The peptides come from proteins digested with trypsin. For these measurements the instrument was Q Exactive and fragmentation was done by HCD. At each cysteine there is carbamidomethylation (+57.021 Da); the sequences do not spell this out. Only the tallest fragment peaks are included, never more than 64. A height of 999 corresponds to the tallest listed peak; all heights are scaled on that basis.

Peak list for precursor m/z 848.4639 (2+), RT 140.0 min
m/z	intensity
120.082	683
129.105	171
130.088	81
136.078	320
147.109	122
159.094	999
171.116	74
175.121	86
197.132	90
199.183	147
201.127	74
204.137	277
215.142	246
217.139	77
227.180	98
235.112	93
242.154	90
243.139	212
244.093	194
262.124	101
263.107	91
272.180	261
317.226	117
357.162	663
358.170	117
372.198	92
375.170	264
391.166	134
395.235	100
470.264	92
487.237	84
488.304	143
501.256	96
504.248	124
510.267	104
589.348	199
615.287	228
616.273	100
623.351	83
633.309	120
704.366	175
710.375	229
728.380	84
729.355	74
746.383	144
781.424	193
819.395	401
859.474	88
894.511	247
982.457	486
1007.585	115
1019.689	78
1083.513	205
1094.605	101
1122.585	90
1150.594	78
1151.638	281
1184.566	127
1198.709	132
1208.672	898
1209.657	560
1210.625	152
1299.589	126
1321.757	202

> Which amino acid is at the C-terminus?
Lysine (K)

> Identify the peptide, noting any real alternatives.
* STWIGGSILASLDTFK, probability 99%

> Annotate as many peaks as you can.
mz,ion
395.24,y_3
510.27,y_4
623.35,y_5
710.38,y_6
781.42,y_7
894.51,y_8
1007.59,y_9
1094.61,y_10
1151.64,y_11
1208.67,y_12
1321.76,y_13
375.17,b_3
129.11,y_1-H2O
130.09,y_1-NH3
357.16,b_3-H2O
171.12,internal IG
199.18,internal IL-CO
201.13,internal SI
227.18,internal IL
120.08,imm F
159.09,imm W

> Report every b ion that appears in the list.
b3.

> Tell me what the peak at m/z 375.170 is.
m/z: 375.170 | Ion: b_3 | Description: the first 3 residues (STW), charge 1+

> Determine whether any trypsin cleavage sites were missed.
No missed sites.